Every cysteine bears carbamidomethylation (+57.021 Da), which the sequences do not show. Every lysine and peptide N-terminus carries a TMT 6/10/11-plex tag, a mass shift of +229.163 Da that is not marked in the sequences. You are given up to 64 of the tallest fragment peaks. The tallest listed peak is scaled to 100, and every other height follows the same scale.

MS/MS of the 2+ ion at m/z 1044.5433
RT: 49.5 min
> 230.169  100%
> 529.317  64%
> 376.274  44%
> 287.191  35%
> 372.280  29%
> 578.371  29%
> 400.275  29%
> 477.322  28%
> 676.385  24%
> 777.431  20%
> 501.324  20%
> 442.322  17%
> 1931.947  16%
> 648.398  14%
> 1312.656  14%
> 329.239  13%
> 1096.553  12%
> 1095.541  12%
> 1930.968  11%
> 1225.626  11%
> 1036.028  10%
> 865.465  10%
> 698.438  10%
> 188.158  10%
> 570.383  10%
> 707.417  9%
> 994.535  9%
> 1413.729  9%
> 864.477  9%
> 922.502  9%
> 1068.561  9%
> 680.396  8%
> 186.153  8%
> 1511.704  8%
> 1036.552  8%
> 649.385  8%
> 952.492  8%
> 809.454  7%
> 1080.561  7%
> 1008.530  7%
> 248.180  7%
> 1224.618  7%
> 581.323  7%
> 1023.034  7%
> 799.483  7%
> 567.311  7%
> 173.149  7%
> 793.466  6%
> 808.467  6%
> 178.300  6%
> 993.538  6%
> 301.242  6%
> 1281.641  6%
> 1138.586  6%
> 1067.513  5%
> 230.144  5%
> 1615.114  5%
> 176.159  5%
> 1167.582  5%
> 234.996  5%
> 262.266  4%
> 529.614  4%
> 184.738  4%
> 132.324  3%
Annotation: 376.27: y1 +K, 477.32: y2 +T, 578.37: y3 +T, 707.42: y4 +E, 808.47: y5 +T, 922.50: y6 +N, 993.54: y7 +A, 1080.56: y8 +S, 1224.62: y10 +SG, 287.19: b1 +G, 400.28: b2 +L, 529.32: b3 +E, 676.39: b4 +F, 777.43: b5 +T, 1095.54: b9, 372.28: a2, 501.32: a3, 1036.03: precursor-NH3(2+), 230.17: tag ion, 1096.55: b9+i
Best candidate: GLEFTSSGSANTETTK (very strong)
Modifications: only the fixed ones
Monoisotopic mass: 2087.0788 Da
Precursor mass error: -3.2 ppm
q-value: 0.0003
Residues the ladder does not order: S7-G8

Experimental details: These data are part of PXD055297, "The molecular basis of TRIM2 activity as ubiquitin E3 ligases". The study covers Homo sapiens and Mus musculus. Sample details: method: TMT isobaric labelling, high pH reversed-phase fractionation, nanoLC-MS/MS DDA; fraction: fraction 11. Digestion protease: trypsin. The peptide ions were fragmented by HCD.